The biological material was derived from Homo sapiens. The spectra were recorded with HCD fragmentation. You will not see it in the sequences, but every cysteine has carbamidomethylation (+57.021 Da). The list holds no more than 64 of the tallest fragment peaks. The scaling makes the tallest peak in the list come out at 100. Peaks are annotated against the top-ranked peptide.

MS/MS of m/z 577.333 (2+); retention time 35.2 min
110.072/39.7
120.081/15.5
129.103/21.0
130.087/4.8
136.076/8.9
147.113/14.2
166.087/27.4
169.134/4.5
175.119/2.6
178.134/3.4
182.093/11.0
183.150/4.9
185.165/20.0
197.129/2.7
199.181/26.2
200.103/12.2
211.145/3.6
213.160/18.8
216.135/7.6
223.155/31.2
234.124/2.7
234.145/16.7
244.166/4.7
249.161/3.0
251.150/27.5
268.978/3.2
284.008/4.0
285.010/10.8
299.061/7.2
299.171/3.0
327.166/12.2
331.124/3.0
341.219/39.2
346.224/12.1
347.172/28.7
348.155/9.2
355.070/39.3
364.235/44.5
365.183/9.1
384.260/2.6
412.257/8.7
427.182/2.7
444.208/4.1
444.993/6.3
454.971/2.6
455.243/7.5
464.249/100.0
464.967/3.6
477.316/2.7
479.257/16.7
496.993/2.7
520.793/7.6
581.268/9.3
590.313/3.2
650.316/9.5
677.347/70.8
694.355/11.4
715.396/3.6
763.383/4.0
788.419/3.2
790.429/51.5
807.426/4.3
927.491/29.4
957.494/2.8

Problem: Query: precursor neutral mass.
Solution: Neutral mass = 2 × (m/z − 1.00728) = 1152.651 Da.

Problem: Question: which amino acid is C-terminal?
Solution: Lysine, i.e. K.

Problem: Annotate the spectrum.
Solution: 110.072 is imm. H; 129.103 is y(1)-H2O; 130.087 is y(1)-NH3; 147.113 is y(1); 199.181 is a(2); 216.135 is y(2)-H2O; 223.155 is IH-CO internal; 234.145 is y(2); 251.150 is IH internal; 331.124 is SNE internal; 346.224 is b(3)-H2O; 364.235 is b(3); 444.208 is ISNE internal; 455.243 is y(8)-H2O^2+; 464.249 is y(8)^2+; 477.316 is b(4); 520.793 is y(9)^2+; 590.313 is y(5); 677.347 is y(6); 790.429 is y(7); 807.426 is b(7); 927.491 is y(8)

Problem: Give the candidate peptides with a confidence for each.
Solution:
1. IIHISNELSK | firm, 99%

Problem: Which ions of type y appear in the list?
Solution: y1, y2, y5, y6, y7, y8 and y9.

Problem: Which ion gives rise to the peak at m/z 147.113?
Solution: Ion: y(1). m/z: 147.113. Corresponds to the last residue (K), charge 1+.

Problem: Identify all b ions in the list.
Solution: b3, b4 and b7.